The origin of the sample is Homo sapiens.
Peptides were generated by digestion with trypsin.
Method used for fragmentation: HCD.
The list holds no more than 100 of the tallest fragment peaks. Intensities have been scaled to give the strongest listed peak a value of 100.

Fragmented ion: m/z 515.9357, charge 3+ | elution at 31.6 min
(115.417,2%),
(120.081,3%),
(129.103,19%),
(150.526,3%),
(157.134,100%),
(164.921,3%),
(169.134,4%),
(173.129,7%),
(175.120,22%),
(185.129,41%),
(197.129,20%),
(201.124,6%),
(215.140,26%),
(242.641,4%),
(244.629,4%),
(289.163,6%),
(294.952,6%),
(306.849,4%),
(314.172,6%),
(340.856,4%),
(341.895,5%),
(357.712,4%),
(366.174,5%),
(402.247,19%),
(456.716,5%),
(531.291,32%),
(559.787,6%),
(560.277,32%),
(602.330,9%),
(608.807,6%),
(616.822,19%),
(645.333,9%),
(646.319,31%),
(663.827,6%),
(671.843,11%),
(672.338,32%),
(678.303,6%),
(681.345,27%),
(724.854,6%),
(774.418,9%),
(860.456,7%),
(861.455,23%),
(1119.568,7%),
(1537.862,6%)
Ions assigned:
175.120 y1+ +R
289.163 y2+ +N
402.247 y3+ +L
531.291 y4+ +E
646.319 y5+ +N(+0.98)
774.418 y6+ +K
861.455 y7+ +S
560.277 y10++ +SGN
616.822 y11++ +L
681.345 y12++ +E
185.129 b2+ +AL
314.172 b3+ +E
672.338 y12-H2O++
157.134 a2+
173.129 internal-LS-CO
201.124 internal-LS
Suggested sequence: ALELSGNSKN(+0.98)ELNR
P(correct): 0.95
Modified residues: deamidation on N10
Protein: Cadherin-6 (CDH6, P55285)
Observed mass: 1544.785 Da
Order not fixed by the main ion series: A1-L2, S5-N7